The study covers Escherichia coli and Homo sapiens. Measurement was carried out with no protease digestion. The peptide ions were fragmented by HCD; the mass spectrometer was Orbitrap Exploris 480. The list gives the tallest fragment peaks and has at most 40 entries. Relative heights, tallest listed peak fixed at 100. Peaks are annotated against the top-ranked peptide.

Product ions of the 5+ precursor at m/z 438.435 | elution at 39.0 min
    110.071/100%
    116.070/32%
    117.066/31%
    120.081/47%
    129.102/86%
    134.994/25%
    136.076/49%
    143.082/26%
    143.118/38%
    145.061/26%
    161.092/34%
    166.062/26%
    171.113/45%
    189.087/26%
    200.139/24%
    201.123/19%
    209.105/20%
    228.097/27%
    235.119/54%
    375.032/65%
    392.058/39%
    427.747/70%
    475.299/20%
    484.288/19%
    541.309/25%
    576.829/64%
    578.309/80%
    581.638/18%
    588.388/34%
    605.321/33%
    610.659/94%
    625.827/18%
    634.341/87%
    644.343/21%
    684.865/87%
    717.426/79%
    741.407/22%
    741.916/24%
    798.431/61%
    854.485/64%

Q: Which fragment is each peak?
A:
| m/z | ion |
|---|---|
| 475.299 | y4 |
| 588.388 | y5 +L |
| 717.426 | y6 +E |
| 854.485 | y7 +H |
| 427.747 | y7^2+ |
| 484.288 | y8^2+ +I |
| 541.309 | y9^2+ +N |
| 576.829 | y10^2+ +A |
| 634.341 | y11^2+ +D |
| 684.865 | y12^2+ +T |
| 741.407 | y13^2+ +L |
| 798.431 | y14^2+ +N |
| 578.309 | y15^3+ +H |
| 610.659 | y16^3+ +P |
| 644.343 | y17^3+ +T |
| 171.113 | b2 +LG |
| 116.070 | y2-NH3^2+ |
| 625.827 | y11-NH3^2+ |
| 143.118 | a2 |
| 117.066 | internal-GS-CO |
| 145.061 | internal-GS |
| 161.092 | internal-ST-CO |
| 189.087 | internal-ST |
| 235.119 | internal-PH |
| 110.071 | immonium H |

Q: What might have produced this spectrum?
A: LGSTPHNLTDANIHELARKT (confidence 99%)

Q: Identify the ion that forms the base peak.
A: m/z: 110.071 | Ion: immonium H | Description: the immonium ion of histidine